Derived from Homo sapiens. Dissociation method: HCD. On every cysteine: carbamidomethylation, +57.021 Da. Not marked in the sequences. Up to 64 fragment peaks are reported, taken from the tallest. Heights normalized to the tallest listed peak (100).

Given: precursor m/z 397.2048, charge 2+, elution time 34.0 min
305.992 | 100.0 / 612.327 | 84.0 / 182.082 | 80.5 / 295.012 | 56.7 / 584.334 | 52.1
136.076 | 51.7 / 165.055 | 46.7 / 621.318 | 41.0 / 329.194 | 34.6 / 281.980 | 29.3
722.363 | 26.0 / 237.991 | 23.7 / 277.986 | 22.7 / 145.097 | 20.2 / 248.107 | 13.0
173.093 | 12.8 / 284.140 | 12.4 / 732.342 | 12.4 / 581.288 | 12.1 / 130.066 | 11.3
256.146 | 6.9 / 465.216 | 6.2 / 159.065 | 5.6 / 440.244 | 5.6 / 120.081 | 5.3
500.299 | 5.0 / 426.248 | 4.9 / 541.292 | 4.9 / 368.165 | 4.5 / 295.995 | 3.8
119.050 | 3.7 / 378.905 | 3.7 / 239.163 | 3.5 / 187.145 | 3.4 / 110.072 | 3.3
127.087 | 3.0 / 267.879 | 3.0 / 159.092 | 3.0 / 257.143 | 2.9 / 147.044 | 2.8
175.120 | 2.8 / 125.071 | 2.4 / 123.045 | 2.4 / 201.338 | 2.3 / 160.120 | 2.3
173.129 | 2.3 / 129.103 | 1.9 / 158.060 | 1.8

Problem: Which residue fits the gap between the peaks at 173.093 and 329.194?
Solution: Peak-to-peak difference 156.101; matches arginine (R), residue mass 156.101.

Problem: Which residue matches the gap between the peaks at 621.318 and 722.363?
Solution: They sit 101.045 apart, and that matches threonine (T) (residue mass 101.048).

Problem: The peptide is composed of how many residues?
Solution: Peptide length = 6 residues.

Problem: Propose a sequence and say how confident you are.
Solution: ATRPWY
Match confidence: 98%

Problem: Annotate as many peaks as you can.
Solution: 612.33 b5; 182.08 y1; 584.33 a5; 136.08 immonium Y; 621.32 y4; 329.19 b3; 722.36 y5; 145.10 a2; 173.09 b2; 284.14 int. PW; 256.15 int. PW-CO; 465.22 y3; 440.24 int. RPW; 426.25 b4; 541.29 int. TRPW; 368.17 y2; 159.09 immonium W

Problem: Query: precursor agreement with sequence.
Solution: Expected m/z 397.2032; deviation +4.0 ppm.